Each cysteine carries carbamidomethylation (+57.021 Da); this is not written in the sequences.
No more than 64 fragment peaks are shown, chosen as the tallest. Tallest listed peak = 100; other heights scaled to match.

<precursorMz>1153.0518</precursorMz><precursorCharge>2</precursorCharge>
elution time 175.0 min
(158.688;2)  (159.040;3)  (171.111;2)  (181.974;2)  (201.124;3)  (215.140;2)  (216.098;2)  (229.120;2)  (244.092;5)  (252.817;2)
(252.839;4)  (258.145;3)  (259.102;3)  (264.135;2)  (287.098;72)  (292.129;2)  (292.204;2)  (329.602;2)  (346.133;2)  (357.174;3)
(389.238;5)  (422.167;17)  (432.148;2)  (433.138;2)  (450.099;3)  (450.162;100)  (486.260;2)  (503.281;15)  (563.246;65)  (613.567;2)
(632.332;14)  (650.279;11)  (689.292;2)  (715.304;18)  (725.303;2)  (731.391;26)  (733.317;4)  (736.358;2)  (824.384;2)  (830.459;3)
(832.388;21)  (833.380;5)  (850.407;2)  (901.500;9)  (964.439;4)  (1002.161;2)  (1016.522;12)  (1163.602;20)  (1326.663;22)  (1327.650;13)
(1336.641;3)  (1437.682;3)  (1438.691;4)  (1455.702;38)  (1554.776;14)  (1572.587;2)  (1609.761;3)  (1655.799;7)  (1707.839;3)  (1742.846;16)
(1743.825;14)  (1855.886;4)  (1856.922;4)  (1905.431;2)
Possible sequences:
1. (+43.01)-DQYLSTVEYFDAVVENLEK, highly likely, 90%
Chemical formula: C103H153N23O37
Calculated monoisotopic mass: 2304.0798 Da
Explained intensity: 84%
Backbone bonds with an ion: 16 of 18
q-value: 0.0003
Interpreted peaks:
b3+	450.162
b2+	287.098
b4+	563.246
y12+	1455.702
y6+	731.391
y11+	1326.663
b7-H2O+	832.388
y10+	1163.602
a3+	422.167
y15+	1742.846
y4+	503.281
y13+	1554.776
y5+	632.332
y9+	1016.522
b5+	650.279
y8+	901.500
y14+	1655.799
y3+	389.238
int(EN)	244.092
b7-NH3+	833.380
b6-H2O+	733.317
y12-NH3+	1438.691
int(ENL)	357.174
y2-H2O+	258.145
a2+	259.102
b1+	159.040
int(LS)	201.124
y12-H2O+	1437.682
y7+	830.459
int(QY-CO)	264.135
b7+	850.407
b3-NH3+	433.138
y4-NH3+	486.260
b3-H2O+	432.148
int(QY)	292.129
int(EN-CO)	216.098
int(VE)	229.120
int(AV)	171.111

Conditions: The analysed material came from Nematostella vectensis. The digest was prepared with trypsin. Acquisition details: instrument Q Exactive, fragmentation HCD.